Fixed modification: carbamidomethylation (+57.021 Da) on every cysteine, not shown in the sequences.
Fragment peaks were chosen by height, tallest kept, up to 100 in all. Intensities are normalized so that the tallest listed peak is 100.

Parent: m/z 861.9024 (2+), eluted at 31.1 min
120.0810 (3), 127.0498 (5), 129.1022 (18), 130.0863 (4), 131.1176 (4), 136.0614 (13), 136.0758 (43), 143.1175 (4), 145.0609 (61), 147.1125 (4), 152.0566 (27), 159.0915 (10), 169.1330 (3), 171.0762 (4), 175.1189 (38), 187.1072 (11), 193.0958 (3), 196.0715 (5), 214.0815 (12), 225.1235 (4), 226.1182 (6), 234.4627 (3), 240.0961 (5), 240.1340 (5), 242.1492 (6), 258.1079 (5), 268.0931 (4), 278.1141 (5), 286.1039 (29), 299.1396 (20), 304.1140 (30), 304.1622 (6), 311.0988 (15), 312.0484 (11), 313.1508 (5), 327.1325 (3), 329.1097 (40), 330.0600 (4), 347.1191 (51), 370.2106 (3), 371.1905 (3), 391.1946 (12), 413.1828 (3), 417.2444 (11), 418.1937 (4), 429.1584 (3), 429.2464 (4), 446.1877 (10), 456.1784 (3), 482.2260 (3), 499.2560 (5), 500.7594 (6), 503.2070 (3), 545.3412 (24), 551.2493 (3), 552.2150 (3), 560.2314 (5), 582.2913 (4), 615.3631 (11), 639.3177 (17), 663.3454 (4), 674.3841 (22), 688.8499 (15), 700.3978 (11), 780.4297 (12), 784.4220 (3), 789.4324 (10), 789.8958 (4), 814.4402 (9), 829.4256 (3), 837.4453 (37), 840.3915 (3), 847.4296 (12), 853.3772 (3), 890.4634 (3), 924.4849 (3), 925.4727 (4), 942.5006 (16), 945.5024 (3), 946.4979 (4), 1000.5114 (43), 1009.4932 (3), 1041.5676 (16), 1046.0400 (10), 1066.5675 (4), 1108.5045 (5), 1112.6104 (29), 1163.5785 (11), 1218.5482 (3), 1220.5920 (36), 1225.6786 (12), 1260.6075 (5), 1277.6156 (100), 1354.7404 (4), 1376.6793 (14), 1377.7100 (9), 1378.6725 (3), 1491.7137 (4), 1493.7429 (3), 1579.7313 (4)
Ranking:
1. [+43.0058]-TSDVGGYYYEKIER	0.99
Mods: carbamylation on the N-terminus; Chemical formula: C76H111N19O27; Theoretical neutral mass: 1721.7897 Da; Intensity explained: 55%; Cleavages seen: 13 of 13; From protein: Microtubule-associated protein 1B (MAP1B, P46821); Position in protein: 1898-1911; Precursor neutral mass: 1721.790 Da; Order taken from the database: none
Labelled peaks: 136.0758 -> immonium Y, 145.0609 -> b1, 175.1189 -> y1, 214.0815 -> b2-H2O, 278.1141 -> int. GGY, 299.1396 -> int. YY-CO, 304.1622 -> y2, 327.1325 -> int. YY, 329.1097 -> b3-H2O, 347.1191 -> b3, 417.2444 -> y3, 418.1937 -> a4, 446.1877 -> b4, 456.1784 -> int. YYE, 500.7594 -> y7 2+, 503.2070 -> b5, 545.3412 -> y4, 560.2314 -> b6, 582.2913 -> y8 2+, 639.3177 -> y10 2+, 674.3841 -> y5, 688.8499 -> y11 2+, 837.4453 -> y6, 1000.5114 -> y7, 1163.5785 -> y8, 1220.5920 -> y9, 1277.6156 -> y10, 1376.6793 -> y11, 1491.7137 -> y12

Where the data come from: Sample source (organism): Homo sapiens. Sample details: material: lung tissue; clinical group: lung squamous cell carcinoma tumor; method: label-free LC-MS/MS, Q Exactive, basic reversed-phase fractionation; fraction: bRPLC fraction 05. enzyme=trypsin. Dissociation method: HCD.